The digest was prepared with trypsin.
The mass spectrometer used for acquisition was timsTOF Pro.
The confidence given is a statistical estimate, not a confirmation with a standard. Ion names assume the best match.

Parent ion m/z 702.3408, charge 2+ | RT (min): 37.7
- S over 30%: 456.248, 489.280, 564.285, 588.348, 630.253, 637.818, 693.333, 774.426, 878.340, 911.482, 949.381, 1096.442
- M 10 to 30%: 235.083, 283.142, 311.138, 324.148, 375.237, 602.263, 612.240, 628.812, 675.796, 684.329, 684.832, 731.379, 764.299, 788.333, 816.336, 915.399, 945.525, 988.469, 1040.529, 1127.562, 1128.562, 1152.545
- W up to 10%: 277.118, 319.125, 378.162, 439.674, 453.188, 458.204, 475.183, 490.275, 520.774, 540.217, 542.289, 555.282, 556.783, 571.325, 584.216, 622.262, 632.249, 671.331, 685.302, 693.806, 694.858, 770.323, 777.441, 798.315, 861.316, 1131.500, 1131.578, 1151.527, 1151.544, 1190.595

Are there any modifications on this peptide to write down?
No, none.

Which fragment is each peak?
{"277.118": "b(2)", "324.148": "HW internal", "375.237": "y(3)", "453.188": "EHW internal", "456.248": "y(7)(2+)", "458.204": "b(7)(2+)", "475.183": "b(4)-H2O", "489.280": "y(4)", "520.774": "y(8)(2+)", "540.217": "SEHW internal", "555.282": "y(9)-H2O(2+)", "564.285": "y(9)(2+)", "571.325": "y(5)-NH3", "588.348": "y(5)", "612.240": "b(5)-H2O", "628.812": "y(10)-H2O(2+)", "630.253": "b(5)", "637.818": "y(10)(2+)", "693.333": "p-H2O(2+)", "774.426": "y(6)", "788.333": "a(6)", "798.315": "b(6)-H2O", "816.336": "b(6)", "911.482": "y(7)", "915.399": "b(7)", "1040.529": "y(8)", "1127.562": "y(9)"}

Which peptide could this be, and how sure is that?
EFSEHWVNTVR
Match confidence: almost certain, 99%
Next best: none found

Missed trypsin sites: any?
No.